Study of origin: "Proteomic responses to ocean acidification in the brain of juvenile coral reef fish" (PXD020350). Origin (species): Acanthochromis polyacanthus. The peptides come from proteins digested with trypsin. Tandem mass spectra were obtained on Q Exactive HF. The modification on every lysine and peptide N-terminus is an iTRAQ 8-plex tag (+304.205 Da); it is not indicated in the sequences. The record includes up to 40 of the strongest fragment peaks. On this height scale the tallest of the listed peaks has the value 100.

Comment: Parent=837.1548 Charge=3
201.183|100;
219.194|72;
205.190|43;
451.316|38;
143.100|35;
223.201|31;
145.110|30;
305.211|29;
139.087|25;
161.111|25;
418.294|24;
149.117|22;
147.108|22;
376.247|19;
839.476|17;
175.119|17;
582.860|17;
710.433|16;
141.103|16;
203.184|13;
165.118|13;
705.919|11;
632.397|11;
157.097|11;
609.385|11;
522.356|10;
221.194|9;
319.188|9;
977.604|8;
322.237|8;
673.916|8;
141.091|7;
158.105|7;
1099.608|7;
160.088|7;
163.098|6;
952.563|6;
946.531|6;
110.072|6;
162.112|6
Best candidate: AKELNVM[Oxidation]FIETSAK (99%)
Mods: oxidation on M7; Elemental formula: C91[13C]21H189N26[15N]3O32S; Calculated mass: 2508.4390 Da; Intensity explained: 24%; Bonds covered: 10 of 13; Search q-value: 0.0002; Neutral mass: 2508.443 Da
Marked peaks:
201.183|100 <unassigned>;
219.194|72 <unassigned>;
205.190|43 <unassigned>;
451.316|38 <y1>;
143.100|35 <unassigned>;
223.201|31 <unassigned>;
145.110|30 <unassigned>;
305.211|29 <cleaved tag>;
139.087|25 <unassigned>;
161.111|25 <unassigned>;
418.294|24 <unassigned>;
149.117|22 <unassigned>;
147.108|22 <unassigned>;
376.247|19 <b1>;
839.476|17 <y5>;
175.119|17 <unassigned>;
582.860|17 <b5++>;
710.433|16 <y4>;
141.103|16 <unassigned>;
203.184|13 <unassigned>;
165.118|13 <unassigned>;
705.919|11 <b7++>;
632.397|11 <b6++>;
157.097|11 <unassigned>;
609.385|11 <y3>;
522.356|10 <y2>;
221.194|9 <unassigned>;
319.188|9 <unassigned>;
977.604|8 <unassigned>;
322.237|8 <unassigned>;
673.916|8 <unassigned>;
141.091|7 <unassigned>;
158.105|7 <unassigned>;
1099.608|7 <unassigned>;
160.088|7 <unassigned>;
163.098|6 <unassigned>;
952.563|6 <y6>;
946.531|6 <unassigned>;
110.072|6 <unassigned>;
162.112|6 <unassigned>